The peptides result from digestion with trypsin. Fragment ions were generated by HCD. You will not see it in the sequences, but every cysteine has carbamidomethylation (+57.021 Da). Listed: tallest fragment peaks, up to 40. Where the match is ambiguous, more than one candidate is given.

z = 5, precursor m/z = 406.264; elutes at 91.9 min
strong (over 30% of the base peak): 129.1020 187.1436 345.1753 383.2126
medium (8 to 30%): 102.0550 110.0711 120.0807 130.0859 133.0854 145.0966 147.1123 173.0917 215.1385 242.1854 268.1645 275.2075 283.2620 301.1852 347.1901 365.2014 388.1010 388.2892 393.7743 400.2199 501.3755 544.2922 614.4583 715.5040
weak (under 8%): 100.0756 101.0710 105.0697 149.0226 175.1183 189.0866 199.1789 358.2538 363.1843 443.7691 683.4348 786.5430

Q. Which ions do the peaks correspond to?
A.
- y(1), 147.1123
- y(2), 275.2075
- y(3), 388.2892
- y(4), 501.3755
- y(5), 614.4583
- y(6), 715.5040
- y(6)^2+, 358.2538
- y(7), 786.5430
- y(7)^2+, 393.7743
- b(2), 215.1385
- y(1)-18, 129.1020
- y(1)-17, 130.0859
- a(2), 187.1436
- internal-KDT, 345.1753
- imm. Q, 101.0710

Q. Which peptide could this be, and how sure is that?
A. TLKIQVKDTTIATILLKK, probability 99%

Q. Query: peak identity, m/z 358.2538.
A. The ion at m/z 358.2538 is y(6)^2+, corresponding to the last 6 residues (TILLKK), charge 2+.

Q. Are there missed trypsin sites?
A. Uncut after K3, K7 and K17; total 3.

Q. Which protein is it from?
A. A-kinase anchor protein 3 (AKAP3, O75969), residues 303 to 320.